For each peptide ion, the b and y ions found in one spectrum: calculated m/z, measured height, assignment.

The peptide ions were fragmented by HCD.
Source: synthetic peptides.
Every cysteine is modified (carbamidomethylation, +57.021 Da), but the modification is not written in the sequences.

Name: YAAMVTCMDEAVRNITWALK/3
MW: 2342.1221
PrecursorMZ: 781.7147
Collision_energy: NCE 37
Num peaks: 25
147.1128 28 y1
235.1077 100 b2
260.1969 29 y2
306.1448 78 b3
331.2340 20 y3
437.1853 6 b4
517.3133 13 y4
536.2537 2 b5
618.3610 9 y5
650.8723 5 y11(2+)
708.3857 4 y12(2+)
773.9059 5 y13(2+)
845.4880 1 y7
853.9213 11 y14(2+)
904.4451 23 y15(2+)
953.9793 10 y16(2+)
1001.5891 4 y8
1019.4996 6 y17(2+)
1055.0181 4 y18(2+)
1100.6575 2 y9
1171.6946 5 y10
1300.7372 5 y11
1415.7642 6 y12
1546.8046 4 y13
1706.8353 2 y14

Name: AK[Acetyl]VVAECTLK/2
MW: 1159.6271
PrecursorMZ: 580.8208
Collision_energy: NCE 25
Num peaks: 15
147.1128 11 y1
242.1499 89 b2
260.1969 3 y2
341.2183 50 b3
361.2445 3 y3
440.2867 11 b4
511.3239 3 b5
521.2752 6 y4
545.3022 11 y9(2+)
640.3665 2 b6
650.3178 12 y5
721.3549 35 y6
820.4233 84 y7
919.4918 100 y8
1014.5289 4 b9

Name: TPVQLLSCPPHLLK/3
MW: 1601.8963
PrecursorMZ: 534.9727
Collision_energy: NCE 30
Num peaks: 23
147.1128 20 y1
187.1441 2 y3(2+)
199.1077 17 b2
260.1969 9 y2
298.1761 7 b3
352.7263 36 y6(2+)
373.2809 3 y3
426.2347 19 b4
432.7416 10 y7(2+)
476.2577 7 y8(2+)
510.3398 10 y4
532.7997 2 y9(2+)
539.3188 35 b5
607.3926 31 y5
615.8186 4 b11(2+)
652.4028 16 b6
672.3607 6 b12(2+)
702.9052 2 y12(2+)
704.4454 100 y6
739.4349 8 b7
864.4760 12 y7
951.5081 30 y8
1064.5922 9 y9

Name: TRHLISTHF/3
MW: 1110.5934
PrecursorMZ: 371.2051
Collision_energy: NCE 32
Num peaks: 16
166.0863 34 y1
198.1111 13 b3(2+)
254.6532 7 b4(2+)
258.1561 37 b2
303.1452 48 y2
311.1952 5 b5(2+)
354.7112 5 b6(2+)
395.2150 100 b3
404.1928 8 y3
405.2350 2 b7(2+)
491.2249 29 y4
508.2990 52 b4
604.3090 14 y5
621.3831 8 b5
708.4152 6 b6
809.4628 6 b7

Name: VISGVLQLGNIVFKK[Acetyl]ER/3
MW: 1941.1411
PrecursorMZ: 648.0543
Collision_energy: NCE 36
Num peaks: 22
175.1190 14 y1
213.1598 28 b2
304.1616 3 y2
357.2133 23 b4
474.2671 15 y3
481.2951 3 y7(2+)
566.8273 16 y9(2+)
602.3621 15 y4
623.3693 16 y10(2+)
687.3986 16 y11(2+)
743.9407 20 y12(2+)
749.4304 47 y5
793.4749 3 y13(2+)
821.9856 3 y14(2+)
848.4988 53 y6
865.5016 17 y15(2+)
961.5829 15 y7
1075.6259 19 y8
1132.6473 100 y9
1245.7313 53 y10
1373.7899 18 y11
1486.8740 4 y12